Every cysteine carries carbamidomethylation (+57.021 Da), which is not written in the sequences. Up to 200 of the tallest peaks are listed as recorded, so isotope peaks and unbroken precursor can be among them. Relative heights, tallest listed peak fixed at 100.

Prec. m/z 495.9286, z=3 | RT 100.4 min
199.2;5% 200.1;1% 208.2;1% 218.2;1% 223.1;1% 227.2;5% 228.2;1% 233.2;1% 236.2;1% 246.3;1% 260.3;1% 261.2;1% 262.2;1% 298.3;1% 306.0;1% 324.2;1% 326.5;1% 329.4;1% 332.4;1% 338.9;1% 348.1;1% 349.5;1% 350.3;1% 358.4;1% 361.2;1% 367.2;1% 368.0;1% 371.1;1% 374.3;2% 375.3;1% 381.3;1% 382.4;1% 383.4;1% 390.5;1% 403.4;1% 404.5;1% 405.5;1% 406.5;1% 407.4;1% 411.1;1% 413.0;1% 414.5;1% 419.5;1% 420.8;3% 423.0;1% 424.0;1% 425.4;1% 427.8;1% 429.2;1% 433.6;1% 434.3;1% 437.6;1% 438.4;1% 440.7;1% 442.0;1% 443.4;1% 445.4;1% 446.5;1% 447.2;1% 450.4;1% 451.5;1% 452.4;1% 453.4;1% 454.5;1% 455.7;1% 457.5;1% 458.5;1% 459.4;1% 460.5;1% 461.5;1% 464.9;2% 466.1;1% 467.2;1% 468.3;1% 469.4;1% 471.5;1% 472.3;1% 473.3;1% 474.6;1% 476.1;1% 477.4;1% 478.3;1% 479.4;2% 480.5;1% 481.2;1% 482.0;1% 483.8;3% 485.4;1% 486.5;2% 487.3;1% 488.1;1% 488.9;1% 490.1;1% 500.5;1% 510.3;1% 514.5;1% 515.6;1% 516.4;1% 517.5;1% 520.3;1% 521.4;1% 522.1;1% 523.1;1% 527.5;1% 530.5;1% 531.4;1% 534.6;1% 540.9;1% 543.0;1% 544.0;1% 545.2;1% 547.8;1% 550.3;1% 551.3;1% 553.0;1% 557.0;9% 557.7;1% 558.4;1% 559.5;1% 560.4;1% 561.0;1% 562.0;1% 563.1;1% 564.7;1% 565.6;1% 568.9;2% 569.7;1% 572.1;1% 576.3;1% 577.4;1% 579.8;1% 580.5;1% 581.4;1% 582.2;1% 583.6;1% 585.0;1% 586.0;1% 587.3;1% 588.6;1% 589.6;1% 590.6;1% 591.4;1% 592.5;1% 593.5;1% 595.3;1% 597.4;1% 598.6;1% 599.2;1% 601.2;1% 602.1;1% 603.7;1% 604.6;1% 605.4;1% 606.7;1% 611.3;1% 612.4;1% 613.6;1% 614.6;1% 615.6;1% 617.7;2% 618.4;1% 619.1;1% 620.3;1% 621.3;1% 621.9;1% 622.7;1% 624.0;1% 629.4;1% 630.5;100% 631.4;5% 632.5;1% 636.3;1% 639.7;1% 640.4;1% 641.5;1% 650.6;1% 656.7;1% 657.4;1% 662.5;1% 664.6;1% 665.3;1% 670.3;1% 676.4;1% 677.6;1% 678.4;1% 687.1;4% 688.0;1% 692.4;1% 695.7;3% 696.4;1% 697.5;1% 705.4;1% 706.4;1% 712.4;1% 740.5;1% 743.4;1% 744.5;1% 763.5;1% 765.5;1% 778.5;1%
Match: LLFIADHCPMLR [very strong, 99%]
Modified residues: only the fixed ones
Molecular formula: C67H108N18O16S2
Calculated monoisotopic mass: 1484.7632 Da
Explained intensity: 58%
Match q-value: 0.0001
Residues whose order the peaks leave open: I4-R12
Assigned peaks:
630.5 → y10++
557.0 → y9++
227.2 → b2
199.2 → a2
687.1 → y11++
420.8 → y10+++

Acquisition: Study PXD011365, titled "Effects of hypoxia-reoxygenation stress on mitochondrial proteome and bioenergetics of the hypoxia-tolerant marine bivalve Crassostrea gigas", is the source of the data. organism=Magallana gigas. Conditions of this sample: material: gill mitochondria; extract: phosphoprotein-enriched mitochondrial proteins. Enzyme: trypsin. These are CID spectra. Fragments were measured at unit resolution, so match them within 0.5 m/z.